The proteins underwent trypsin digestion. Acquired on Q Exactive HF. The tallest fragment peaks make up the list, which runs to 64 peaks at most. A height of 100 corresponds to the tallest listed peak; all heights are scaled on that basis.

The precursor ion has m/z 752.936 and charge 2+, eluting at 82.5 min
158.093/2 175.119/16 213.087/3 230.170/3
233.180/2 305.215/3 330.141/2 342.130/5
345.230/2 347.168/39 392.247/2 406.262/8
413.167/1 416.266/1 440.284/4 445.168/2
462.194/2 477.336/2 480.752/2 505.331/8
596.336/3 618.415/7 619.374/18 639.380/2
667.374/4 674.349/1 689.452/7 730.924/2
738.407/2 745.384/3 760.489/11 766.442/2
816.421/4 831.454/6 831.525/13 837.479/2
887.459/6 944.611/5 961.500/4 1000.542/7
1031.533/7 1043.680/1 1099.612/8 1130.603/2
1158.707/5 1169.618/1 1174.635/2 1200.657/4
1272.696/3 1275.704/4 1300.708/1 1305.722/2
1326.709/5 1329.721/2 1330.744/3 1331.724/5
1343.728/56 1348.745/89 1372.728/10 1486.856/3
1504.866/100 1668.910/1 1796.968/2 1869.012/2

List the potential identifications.
[TMTpro]-TVLAAAIVDGDR - 0.99

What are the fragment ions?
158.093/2 [y1-17] 175.119/16 [y1] 213.087/3 [?] 230.170/3 [?]
233.180/2 [?] 305.215/3 [intact tag] 330.141/2 [y3-17] 342.130/5 [?]
345.230/2 [?] 347.168/39 [y3] 392.247/2 [?] 406.262/8 [b1]
413.167/1 [?] 416.266/1 [?] 440.284/4 [?] 445.168/2 [y4-17]
462.194/2 [y4] 477.336/2 [a2] 480.752/2 [?] 505.331/8 [b2]
596.336/3 [?] 618.415/7 [b3] 619.374/18 [?] 639.380/2 [?]
667.374/4 [?] 674.349/1 [y6] 689.452/7 [b4] 730.924/2 [?]
738.407/2 [?] 745.384/3 [y7] 760.489/11 [b5] 766.442/2 [?]
816.421/4 [y8] 831.454/6 [?] 831.525/13 [b6] 837.479/2 [?]
887.459/6 [y9] 944.611/5 [b7] 961.500/4 [?] 1000.542/7 [y10]
1031.533/7 [?] 1043.680/1 [b8] 1099.612/8 [y11] 1130.603/2 [?]
1158.707/5 [b9] 1169.618/1 [?] 1174.635/2 [?] 1200.657/4 [?]
1272.696/3 [?] 1275.704/4 [?] 1300.708/1 [?] 1305.722/2 [?]
1326.709/5 [?] 1329.721/2 [?] 1330.744/3 [b11] 1331.724/5 [?]
1343.728/56 [?] 1348.745/89 [?] 1372.728/10 [?] 1486.856/3 [?]
1504.866/100 [prec] 1668.910/1 [?] 1796.968/2 [?] 1869.012/2 [?]

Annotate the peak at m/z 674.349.
m/z 674.349 is due to y6, that is, the last 6 residues (IVDGDR), charge 1+.

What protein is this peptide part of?
Serine/threonine-protein kinase MRCK beta (Cdc42bpb, Q7TT49), residues 1243 to 1254.